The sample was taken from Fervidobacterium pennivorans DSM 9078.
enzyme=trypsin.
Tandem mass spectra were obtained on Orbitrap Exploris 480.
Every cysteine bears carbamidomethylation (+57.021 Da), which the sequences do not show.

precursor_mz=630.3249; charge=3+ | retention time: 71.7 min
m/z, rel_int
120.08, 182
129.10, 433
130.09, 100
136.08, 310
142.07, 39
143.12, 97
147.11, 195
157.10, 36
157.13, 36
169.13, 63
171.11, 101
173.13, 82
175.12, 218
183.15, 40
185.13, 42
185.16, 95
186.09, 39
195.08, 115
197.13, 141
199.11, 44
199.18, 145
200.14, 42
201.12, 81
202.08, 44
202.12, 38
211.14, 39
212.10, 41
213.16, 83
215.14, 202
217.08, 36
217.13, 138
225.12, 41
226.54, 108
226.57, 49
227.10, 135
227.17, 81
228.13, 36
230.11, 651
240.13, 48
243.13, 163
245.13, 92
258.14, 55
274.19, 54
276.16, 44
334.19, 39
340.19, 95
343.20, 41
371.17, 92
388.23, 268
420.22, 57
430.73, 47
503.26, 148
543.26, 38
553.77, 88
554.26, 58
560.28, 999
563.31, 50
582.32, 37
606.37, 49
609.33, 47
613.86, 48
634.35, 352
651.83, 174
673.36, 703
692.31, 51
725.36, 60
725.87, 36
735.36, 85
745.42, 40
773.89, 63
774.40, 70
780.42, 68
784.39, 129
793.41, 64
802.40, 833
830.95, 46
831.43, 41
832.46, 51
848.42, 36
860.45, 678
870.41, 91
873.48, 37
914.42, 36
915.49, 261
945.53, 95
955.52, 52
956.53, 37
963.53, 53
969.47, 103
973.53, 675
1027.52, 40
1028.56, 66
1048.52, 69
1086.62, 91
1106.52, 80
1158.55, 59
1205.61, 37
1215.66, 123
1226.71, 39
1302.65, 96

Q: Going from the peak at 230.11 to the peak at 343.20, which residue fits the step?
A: The distance between the peaks is 113.09, which fits the residue mass of leucine or isoleucine (L/I), 113.08.

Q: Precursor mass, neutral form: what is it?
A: The expression (m/z − 1.00728) × 3 evaluates to 1887.953 Da.

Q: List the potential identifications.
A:
#1 TQIPFPVHVCTGYLEK 0.99

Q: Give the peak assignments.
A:
120.08 → F immonium
129.10 → y1-H2O
130.09 → y1-NH3
136.08 → Y immonium
147.11 → y1
202.12 → a2
212.10 → b2-H2O
230.11 → b2
258.14 → y2-H2O
276.16 → y2
343.20 → b3
553.77 → y9^2+
609.33 → y5
651.83 → y11^2+
725.36 → y12^2+
773.89 → y13^2+
774.40 → y13^2+ isotope
870.41 → y7
969.47 → y8
1106.52 → y9
1205.61 → y10
1302.65 → y11